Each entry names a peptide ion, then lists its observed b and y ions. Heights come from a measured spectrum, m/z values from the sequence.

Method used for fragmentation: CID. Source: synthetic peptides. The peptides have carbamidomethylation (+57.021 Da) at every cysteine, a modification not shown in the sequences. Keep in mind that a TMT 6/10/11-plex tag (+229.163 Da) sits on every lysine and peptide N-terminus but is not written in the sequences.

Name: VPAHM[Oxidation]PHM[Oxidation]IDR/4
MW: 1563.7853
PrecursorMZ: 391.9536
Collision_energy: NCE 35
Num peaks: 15
175.1190 20 y1
275.6363 30 y4 2+
290.1459 10 y2
317.6974 100 b4 2+
329.2386 80 b1
339.1830 50 b7 3+
344.1658 30 y5 2+
356.8286 40 y8 3+
403.2299 30 y3
464.2318 20 b10 3+
466.2099 30 y7 2+
497.3285 60 b3
508.2709 60 b7 2+
534.7393 40 y8 2+
550.2654 30 y4

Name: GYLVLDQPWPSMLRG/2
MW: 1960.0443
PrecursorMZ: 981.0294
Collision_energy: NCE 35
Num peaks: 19
287.1917 1 b1
450.2550 10 b2
536.2739 1 y9 2+
563.3391 15 b3
660.3497 12 y6
662.4075 21 b4
775.4915 10 b5
846.4291 4 y7
890.5185 100 b6
943.4818 36 y8
1018.5771 17 b7
1071.5404 69 y9
1115.6299 2 b8
1186.5674 10 y10
1299.6514 13 y11
1301.7091 8 b9
1398.7620 7 b10
1511.8040 5 y13
1674.8672 1 y14

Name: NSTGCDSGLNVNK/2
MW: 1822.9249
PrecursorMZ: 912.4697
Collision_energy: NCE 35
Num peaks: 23
344.2131 8 b1
376.2757 13 y1
431.2452 7 b2
490.3187 13 y2
532.2928 2 b3
589.3871 12 y3
703.4300 18 y4
740.8668 3 y12 2+
749.3450 8 b5
816.5141 11 y5
864.3719 100 b6
873.5355 8 y6
951.4039 4 b7
960.5676 82 y7
1008.4254 7 b8
1075.5945 8 y8
1121.5094 10 b9
1235.6251 16 y9
1292.6466 11 y10
1334.6208 9 b11
1393.6943 9 y11
1448.6637 8 b12
1480.7263 3 y12